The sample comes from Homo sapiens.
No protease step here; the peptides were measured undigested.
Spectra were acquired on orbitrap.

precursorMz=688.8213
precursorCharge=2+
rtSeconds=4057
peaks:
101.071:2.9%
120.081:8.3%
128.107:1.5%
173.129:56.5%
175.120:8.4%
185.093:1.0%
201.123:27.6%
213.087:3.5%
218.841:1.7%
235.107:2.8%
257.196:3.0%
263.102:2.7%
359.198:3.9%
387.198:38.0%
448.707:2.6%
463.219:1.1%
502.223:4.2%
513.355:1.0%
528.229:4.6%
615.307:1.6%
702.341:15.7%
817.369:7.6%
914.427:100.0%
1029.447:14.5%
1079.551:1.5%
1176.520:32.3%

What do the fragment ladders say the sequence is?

Given a precursor m/z of 688.8213 and a charge of 2+, the neutral mass equals 1375.628 Da.

Take water plus a proton (19.018) as the start and read the y series from the C-terminus:
y1 175.120: +156.102 = R
y3 387.198: +212.078 = a gap (could be D + P, in either order)
y4 502.223: +115.025 = D
y5 615.307: +113.084 = L/I
y6 702.341: +87.034 = S
y7 817.369: +115.028 = D
y8 914.427: +97.058 = P
y9 1029.447: +115.020 = D
y10 1176.520: +147.073 = F
Delta mass, final y ion to intact peptide (MH+): 200.12 = a gap (could be L/I + S, or T + V, in either order)

b series | from N-terminus | start H+ (1.007):
b2 201.123: +200.116 = a gap (could be L/I + S, or T + V, in either order)
b4 463.219: +262.096 = a gap (could be D + F, or M + M, in either order)

That gives {200.116}FDPDSLD{212.078}R; these steps do not settle the rest. Leu and Ile weigh the same, so both are written L.

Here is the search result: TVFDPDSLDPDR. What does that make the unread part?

TV accounts for the 200.116 gap (calc. 200.116).
PD accounts for the 212.078 gap (calc. 212.080).
Its calculated mass is 1375.626 Da, and the precursor gives 1375.628.

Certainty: 0.99
Annotation:
175.12	y1
387.20	y3
502.22	y4
615.31	y5
702.34	y6
817.37	y7
914.43	y8
1029.45	y9
1176.52	y10
201.12	b2
463.22	b4
448.71	y8-H2O++
173.13	a2
185.09	DP-CO internal
213.09	DP internal
235.11	FD-CO internal
263.10	FD internal
528.23	PDSLD internal
120.08	F immonium